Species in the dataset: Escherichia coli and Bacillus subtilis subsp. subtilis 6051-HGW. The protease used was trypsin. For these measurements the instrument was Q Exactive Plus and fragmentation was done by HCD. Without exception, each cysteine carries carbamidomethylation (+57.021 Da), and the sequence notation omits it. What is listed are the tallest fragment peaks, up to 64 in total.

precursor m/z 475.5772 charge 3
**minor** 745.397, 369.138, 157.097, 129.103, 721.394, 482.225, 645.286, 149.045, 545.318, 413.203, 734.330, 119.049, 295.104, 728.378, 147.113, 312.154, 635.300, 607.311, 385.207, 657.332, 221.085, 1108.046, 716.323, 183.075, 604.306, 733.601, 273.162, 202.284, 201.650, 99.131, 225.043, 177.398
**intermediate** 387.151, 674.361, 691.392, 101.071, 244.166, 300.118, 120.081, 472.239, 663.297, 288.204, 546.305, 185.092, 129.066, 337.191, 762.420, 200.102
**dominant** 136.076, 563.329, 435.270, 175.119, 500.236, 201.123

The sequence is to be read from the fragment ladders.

A precursor at m/z 475.5772 with charge 3+ means a neutral mass of 1423.710 Da.

Take water plus a proton (19.018) as the start and read the y series from the C-terminus:
y1 175.119: +156.101 = R
y2 288.204: +113.085 = L/I
y3 435.270: +147.066 = F
y4 563.329: +128.059 = Q
y5 691.392: +128.063 = Q
y6 762.420: +71.028 = A
Gap between the last y ion and the whole peptide (MH+): 662.30 = residues not identified by this step

b series (read from the N-terminus; start 1.007, a proton):
b2 185.092: +184.085 = a gap (could be P + S, in either order)
b4 387.151: +202.059 = a gap (could be A + M, or D + S, in either order)
b5 500.236: +113.085 = L/I
b6 663.297: +163.061 = Y
b7 734.330: +71.033 = A

These singly charged ions give only part of the sequence: [184.085][202.059]LYAQQFLR. Leu and Ile weigh the same, so both are written L.

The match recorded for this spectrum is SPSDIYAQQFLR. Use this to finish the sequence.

- SP: calculated 184.085, observed 184.085
- SD: calculated 202.059, observed 202.059
The peptide's calculated mass is 1423.710 Da.

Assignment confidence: firm
Annotation: [(101.071, "immonium Q"), (120.081, "immonium F"), (136.076, "immonium Y"), (157.097, "a2"), (175.119, "y1"), (185.092, "b2"), (200.102, "internal AQ"), (288.204, "y2"), (300.118, "internal PSD"), (369.138, "b4-H2O"), (385.207, "y9 3+"), (387.151, "b4"), (413.203, "internal PSDI"), (435.270, "y3"), (472.239, "a5"), (482.225, "b5-H2O"), (500.236, "b5"), (545.318, "y4-H2O"), (546.305, "y4-NH3"), (563.329, "y4"), (635.300, "a6"), (645.286, "b6-H2O"), (663.297, "b6"), (674.361, "y5-NH3"), (691.392, "y5"), (716.323, "b7-H2O"), (734.330, "b7"), (745.397, "y6-NH3"), (762.420, "y6")]